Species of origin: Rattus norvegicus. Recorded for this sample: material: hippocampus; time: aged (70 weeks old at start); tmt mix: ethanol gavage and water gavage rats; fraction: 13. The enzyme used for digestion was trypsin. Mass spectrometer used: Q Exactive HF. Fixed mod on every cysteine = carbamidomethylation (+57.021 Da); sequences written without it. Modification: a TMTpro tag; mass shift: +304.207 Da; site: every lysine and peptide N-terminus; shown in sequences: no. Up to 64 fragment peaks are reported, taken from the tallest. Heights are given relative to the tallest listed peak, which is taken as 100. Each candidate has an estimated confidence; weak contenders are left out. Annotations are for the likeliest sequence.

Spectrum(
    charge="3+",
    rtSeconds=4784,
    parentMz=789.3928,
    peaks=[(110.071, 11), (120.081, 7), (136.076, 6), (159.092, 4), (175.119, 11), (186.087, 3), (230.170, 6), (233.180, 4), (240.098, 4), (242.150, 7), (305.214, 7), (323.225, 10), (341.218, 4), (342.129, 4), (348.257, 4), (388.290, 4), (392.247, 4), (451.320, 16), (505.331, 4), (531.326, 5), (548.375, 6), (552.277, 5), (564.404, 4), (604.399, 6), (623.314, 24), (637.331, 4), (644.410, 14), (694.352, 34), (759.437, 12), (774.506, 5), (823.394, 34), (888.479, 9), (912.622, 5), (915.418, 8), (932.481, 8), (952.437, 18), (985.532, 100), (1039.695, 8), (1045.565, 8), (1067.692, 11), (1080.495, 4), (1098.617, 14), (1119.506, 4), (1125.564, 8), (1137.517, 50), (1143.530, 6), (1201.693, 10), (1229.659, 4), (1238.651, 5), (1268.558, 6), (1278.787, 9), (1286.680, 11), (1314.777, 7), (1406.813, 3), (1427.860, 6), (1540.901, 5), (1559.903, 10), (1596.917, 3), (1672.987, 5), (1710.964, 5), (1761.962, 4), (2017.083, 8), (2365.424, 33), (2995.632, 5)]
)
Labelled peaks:
  175.12 y1 +R
  531.33 y5
  644.41 y6 +L
  759.44 y7 +D
  888.48 y8 +E
  985.53 y9 +P
  1098.62 y10 +L
  1229.66 y11 +M
  1286.68 y12 +G
  392.25 b1 +S
  552.28 b2 +C
  623.31 b3 +A
  694.35 b4 +A
  823.39 b5 +E
  952.44 b6 +E
  1080.50 b7 +Q
  1137.52 b8 +G
  1268.56 b9 +M
  1119.51 b8-H2O
  186.09 internal QG
  342.13 internal PED
  305.21 tag ion
Interpretation: SCAAEEQGMLPEDLSGVIR 99%
PTMs: only the fixed ones
Elemental formula: C92[13C]7H165N25[15N]2O35S2
Mass error: -0.5 ppm
Bonds covered: 15 of 18
Species: Rattus norvegicus
Precursor neutral mass: 2365.157 Da